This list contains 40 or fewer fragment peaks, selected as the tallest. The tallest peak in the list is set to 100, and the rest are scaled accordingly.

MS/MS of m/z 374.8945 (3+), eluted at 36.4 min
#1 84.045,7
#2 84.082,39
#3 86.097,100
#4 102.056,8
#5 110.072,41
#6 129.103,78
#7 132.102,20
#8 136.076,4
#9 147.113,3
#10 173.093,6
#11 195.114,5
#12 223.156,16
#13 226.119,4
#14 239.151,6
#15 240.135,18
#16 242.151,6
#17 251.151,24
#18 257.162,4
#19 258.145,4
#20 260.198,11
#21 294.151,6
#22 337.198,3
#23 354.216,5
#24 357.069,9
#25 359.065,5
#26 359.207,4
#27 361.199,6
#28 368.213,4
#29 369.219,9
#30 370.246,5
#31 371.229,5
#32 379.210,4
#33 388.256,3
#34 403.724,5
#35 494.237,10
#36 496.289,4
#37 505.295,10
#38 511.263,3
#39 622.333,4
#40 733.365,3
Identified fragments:
132.102: y1 +L
260.198: y2 +K
388.256: y3 +Q
251.151: b2 +HL
379.210: b3 +Q
494.237: b4 +D
622.333: b5 +K
368.213: b6++ +I
496.289: b8++ +QK
370.246: y3-H2O
371.229: y3-NH3
361.199: b3-H2O
359.207: b6-H2O++
223.156: a2
369.219: prec-NH3+++
242.151: internal LQ
257.162: internal QK
84.045: Imm-Q-NH3
84.082: Imm-K-NH3
86.097: Imm-L/I
110.072: Imm-H
Top candidate: HLQDKIQKL
P(correct): 99%
PTMs: none; Bond coverage: 7 of 8; From protein: SAP30-binding protein (SAP30BP, Q9UHR5); Observed mass: 1121.662 Da; Stretches of unproven order: H1-L2

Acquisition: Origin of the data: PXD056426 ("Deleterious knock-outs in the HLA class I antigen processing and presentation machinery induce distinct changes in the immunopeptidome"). The biological source of the sample is Homo sapiens. Recorded for this sample: strain: HAP1; material: cultured cells; extract: HLA class I immunopeptides (W6/32 immunoprecipitation). No protease was added before measurement. Spectra from Q Exactive HF, fragmentation method HCD.